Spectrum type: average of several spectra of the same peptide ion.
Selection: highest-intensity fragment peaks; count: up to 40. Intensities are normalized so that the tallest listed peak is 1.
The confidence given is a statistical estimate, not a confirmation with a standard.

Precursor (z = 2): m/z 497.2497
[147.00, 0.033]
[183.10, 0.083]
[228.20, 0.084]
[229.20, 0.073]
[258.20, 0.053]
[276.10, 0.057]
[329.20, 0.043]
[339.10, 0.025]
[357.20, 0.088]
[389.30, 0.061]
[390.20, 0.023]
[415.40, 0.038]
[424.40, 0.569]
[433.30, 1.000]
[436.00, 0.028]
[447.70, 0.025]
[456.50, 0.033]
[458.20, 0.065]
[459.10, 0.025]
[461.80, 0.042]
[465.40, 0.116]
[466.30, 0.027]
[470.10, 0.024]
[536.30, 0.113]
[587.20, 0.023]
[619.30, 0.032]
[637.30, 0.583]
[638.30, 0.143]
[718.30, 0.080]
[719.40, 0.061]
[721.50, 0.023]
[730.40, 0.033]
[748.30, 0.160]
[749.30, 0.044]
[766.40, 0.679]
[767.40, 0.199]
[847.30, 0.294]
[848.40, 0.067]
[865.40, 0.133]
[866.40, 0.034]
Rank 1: GAVETM[Oxidation]IEK [0.99]
PTMs: oxidation on M6
Formula: C41H72N10O16S
Theoretical neutral mass: 992.4848 Da
Bond coverage: 7 of 8
Stretches of unproven order: G1-A2
Marked peaks: y1+ at 147.00, b3+ at 228.20, y2-H2O+ at 258.20, y2+ at 276.10, a4+ at 329.20, b4-H2O+ at 339.10, b4+ at 357.20, y3+ at 389.30, y7-H2O++ at 424.40, y7++ at 433.30, b5+ at 458.20, b5+ iso1 at 459.10, y4+ at 536.30, b6-H2O+ at 587.20, y5-H2O+ at 619.30, y5+ at 637.30, y5+ iso1 at 638.30, b7+ at 718.30, y6-H2O+ at 748.30, y6+ at 766.40, y6+ iso1 at 767.40, b8+ at 847.30, y7+ at 865.40, y7+ iso1 at 866.40

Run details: Sampled organism(s): Schizosaccharomyces pombe. Fragmentation = CID. Expect fragment mass errors of up to 0.5 m/z.